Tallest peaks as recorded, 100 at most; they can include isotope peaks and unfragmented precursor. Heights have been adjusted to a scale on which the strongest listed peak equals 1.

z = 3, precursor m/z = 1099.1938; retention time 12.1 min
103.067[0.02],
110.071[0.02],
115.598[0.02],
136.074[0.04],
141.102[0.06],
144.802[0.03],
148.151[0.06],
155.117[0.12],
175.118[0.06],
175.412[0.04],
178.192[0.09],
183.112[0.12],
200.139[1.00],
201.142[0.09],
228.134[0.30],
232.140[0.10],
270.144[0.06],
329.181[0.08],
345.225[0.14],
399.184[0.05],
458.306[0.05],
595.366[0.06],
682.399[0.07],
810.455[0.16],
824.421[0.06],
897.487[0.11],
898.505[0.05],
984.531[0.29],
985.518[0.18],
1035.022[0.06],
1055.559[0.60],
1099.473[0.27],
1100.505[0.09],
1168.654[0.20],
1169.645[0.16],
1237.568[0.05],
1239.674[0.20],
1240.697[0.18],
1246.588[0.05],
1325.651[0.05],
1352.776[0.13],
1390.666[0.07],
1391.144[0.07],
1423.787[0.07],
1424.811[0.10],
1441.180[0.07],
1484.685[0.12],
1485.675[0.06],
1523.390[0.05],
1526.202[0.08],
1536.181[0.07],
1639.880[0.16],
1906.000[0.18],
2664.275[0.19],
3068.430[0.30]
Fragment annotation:
175.118	y1
232.140	y2
345.225	y3
458.306	y4
595.366	y5
682.399	y6
810.455	y7
897.487	y8
984.531	y9
1055.559	y10
1168.654	y11
1239.674	y12
1352.776	y13
1423.787	y14
1639.880	y16
2664.275	y24
3068.430	y28
228.134	b2
329.181	b3
1526.202	y28-17(2+)
399.184	b4-17
200.139	a2
110.071	imm H
136.074	imm Y
201.142	a2+i
Matches:
  NITSTDSSYQMYHQSEALALASSQSHLLGR | 99%
Modified residues: none
Explained intensity: 64%
Bond coverage: 18 of 29
Neutral mass: 3294.560 Da
Order taken from the database: N1-I2, S4-D6, S7-Q14, S15-E16

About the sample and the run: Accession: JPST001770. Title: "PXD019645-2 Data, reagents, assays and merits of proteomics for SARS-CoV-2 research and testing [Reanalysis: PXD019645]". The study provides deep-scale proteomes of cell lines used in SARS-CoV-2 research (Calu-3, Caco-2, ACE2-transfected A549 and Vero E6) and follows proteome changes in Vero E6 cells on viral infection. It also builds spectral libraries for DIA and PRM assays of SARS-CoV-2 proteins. The enzyme used for digestion was trypsin. Data acquired on Orbitrap Fusion Lumos.